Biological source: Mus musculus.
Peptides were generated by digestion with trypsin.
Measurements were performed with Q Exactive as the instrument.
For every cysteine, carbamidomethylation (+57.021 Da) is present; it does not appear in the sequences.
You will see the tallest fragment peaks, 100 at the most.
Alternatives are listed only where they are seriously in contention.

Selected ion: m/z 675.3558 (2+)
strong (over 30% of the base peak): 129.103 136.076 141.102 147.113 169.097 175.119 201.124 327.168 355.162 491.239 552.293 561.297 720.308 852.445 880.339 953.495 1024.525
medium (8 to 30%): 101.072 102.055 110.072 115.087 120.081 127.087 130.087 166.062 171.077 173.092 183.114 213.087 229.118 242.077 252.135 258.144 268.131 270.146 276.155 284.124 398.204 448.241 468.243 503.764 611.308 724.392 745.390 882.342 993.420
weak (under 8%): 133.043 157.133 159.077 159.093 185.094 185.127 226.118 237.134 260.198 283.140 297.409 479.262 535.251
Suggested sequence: LDPATGALYTAEK - 0.99
Modifications: none | Elemental formula: C60H96N14O21 | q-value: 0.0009 | Protein match: FAT atypical cadherin 1 (Fat1, A0A1L1SQU7) | Protein positions: 1532-1544 | Residues whose order the peaks leave open: L1-D2, G6-A7, T10-A11
Matched peaks: y1 (147.113), y2 (276.155), y4 (448.241), y5 (611.308), y6 (724.392), y8 (852.445), y9 (953.495), y10 (1024.525), y11^2 (561.297), b2 (229.118), y1-H2O (129.103), y1-NH3 (130.087), y2-H2O (258.144), y9-H2O^2 (468.243), y10-H2O^2 (503.764), y11-H2O^2 (552.293), a2 (201.124), PAT-H2O internal (252.135), PAT internal (270.146), DPA internal (284.124), PATG internal (327.168), PATGA internal (398.204), immonium E (102.055), immonium Y (136.076)